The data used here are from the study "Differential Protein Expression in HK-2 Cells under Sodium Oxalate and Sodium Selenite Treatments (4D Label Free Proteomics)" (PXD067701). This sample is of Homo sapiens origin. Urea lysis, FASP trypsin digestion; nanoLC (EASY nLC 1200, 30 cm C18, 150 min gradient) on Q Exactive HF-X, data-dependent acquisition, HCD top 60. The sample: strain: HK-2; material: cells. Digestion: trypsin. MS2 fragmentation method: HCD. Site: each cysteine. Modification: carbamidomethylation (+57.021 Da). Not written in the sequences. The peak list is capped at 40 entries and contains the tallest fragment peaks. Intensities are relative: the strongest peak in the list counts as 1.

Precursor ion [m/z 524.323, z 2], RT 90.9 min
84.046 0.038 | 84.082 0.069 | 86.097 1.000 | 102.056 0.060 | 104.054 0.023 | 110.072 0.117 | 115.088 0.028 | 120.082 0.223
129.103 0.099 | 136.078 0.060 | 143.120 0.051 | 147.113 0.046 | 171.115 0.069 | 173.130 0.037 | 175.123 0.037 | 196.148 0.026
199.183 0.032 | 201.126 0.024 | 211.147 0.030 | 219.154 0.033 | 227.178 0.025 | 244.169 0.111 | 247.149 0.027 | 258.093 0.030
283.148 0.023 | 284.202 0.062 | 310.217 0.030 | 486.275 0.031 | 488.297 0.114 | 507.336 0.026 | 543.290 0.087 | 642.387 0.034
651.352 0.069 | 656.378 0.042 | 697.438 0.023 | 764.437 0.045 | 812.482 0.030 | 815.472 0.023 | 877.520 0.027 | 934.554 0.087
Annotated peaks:
* 84.082 = imm. K-NH3
* 86.097 = imm. L/I
* 120.082 = imm. F
* 129.103 = y1-H2O
* 136.078 = imm. Y
* 143.120 = a2
* 147.113 = y1
* 171.115 = b2
* 199.183 = int(LL-CO)
* 227.178 = int(LL)
* 244.169 = y2
* 284.202 = b3
* 488.297 = y4
* 651.352 = y5
* 764.437 = y6
* 877.520 = y7
* 934.554 = y8
Ranking: {"IGLLYPFPK": "near certain"}
Modifications: none
Elemental formula: C54H82N10O11
Monoisotopic mass: 1046.6165 Da
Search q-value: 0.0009
Taxon: Homo sapiens
Neutral mass: 1046.631 Da
Order taken from the database: P6-F7